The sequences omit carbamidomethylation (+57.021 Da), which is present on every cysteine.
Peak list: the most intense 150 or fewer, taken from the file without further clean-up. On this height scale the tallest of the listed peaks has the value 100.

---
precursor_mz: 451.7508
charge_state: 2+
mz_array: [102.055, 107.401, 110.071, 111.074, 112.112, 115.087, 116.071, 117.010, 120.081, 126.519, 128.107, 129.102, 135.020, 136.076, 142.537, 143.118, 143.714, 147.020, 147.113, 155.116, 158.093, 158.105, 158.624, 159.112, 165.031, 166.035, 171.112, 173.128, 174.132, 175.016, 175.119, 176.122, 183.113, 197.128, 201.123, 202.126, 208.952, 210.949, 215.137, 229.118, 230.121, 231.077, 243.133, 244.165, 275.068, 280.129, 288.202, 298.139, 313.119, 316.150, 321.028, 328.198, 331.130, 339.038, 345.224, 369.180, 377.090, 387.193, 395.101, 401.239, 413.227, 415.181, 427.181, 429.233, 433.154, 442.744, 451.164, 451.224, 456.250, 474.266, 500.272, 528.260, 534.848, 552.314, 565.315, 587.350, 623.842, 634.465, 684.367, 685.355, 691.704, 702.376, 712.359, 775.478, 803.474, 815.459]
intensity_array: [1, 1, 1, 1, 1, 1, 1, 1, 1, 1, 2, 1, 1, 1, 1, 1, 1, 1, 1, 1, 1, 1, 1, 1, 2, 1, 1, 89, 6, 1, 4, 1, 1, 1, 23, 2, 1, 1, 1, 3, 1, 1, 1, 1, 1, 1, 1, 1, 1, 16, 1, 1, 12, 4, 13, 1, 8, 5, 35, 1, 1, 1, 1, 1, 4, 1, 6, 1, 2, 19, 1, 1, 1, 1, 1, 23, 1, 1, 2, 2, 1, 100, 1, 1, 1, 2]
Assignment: SLDLEGLR (0.99)
Modifications: none
Calculated monoisotopic mass: 901.4869 Da
Precursor mass error: +0.2 ppm
Order taken from the database: none
Identified fragments: {"175.119": "y1+", "288.202": "y2+", "345.224": "y3+", "474.266": "y4+", "587.350": "y5+", "702.376": "y6+", "815.459": "y7+", "201.123": "b2+", "316.150": "b3+", "429.233": "b4+", "158.093": "y1-NH3+", "328.198": "y3-NH3+", "684.367": "y6-H2O+", "685.355": "y6-NH3+", "183.113": "b2-H2O+", "298.139": "b3-H2O+", "173.128": "a2+", "401.239": "a4+", "442.744": "prec-H2O++", "143.118": "int. GL-CO", "171.112": "int. GL", "215.137": "int. LE-CO", "229.118": "int. LD", "243.133": "int. LE", "415.181": "int. DLEG", "102.055": "E immonium", "174.132": "a2+ iso1", "176.122": "y1+ iso1", "202.126": "b2+ iso1", "230.121": "int. LD iso1"}

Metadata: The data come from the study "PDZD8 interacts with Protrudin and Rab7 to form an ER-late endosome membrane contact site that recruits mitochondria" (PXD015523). Taxon: Homo sapiens. Recorded for this sample: strain: HCT116; material: cells; treatment: DSP crosslinking; extract: immunoprecipitation, on-bead tryptic digest. Digestion of the proteins employed trypsin. For these measurements the instrument was Q Exactive Plus. Fragment peaks have been charge-reduced to 1+ wherever their charge could be determined.